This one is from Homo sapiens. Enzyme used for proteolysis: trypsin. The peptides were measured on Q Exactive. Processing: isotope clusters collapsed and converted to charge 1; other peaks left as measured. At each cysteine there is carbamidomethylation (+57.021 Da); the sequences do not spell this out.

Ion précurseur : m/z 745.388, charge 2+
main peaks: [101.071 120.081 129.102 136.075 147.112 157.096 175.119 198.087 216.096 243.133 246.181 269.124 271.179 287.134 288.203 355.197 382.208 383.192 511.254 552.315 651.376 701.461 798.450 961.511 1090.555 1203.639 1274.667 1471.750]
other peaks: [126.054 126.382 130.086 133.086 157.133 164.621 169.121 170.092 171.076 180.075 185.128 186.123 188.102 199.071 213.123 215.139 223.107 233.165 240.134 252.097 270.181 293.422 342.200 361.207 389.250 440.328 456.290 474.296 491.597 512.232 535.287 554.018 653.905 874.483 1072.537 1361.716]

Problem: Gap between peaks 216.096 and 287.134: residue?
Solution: The spacing comes out at 71.038. That corresponds to alanine (A), residue mass 71.037.

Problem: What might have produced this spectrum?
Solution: QSALEYFVYTIR
Confidence: confident

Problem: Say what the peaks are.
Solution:
175.119: y1
288.203: y2
389.250: y3
552.315: y4
651.376: y5
798.450: y6
961.511: y7
1090.555: y8
1203.639: y9
1274.667: y10
1361.716: y11
216.096: b2
287.134: b3
271.179: y2-NH3
535.287: y4-NH3
1072.537: y8-H2O
198.087: b2-H2O
199.071: b2-NH3
269.124: b3-H2O
382.208: b4-H2O
383.192: b4-NH3
511.254: b5-H2O
512.232: b5-NH3
101.071: a1
188.102: a2
157.133: internal AL-CO
185.128: internal AL
215.139: internal TI
243.133: internal LE
120.081: imm. F
136.075: imm. Y

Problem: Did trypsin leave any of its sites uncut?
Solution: None present.

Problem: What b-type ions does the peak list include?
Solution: b2 and b3.

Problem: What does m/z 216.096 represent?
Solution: The annotation at m/z 216.096 is b2, which stands for the first 2 residues (QS), charge 1+.

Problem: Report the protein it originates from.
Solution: Opioid growth factor receptor-like protein 1 (OGFRL1, Q5TC84), residues 277 to 288.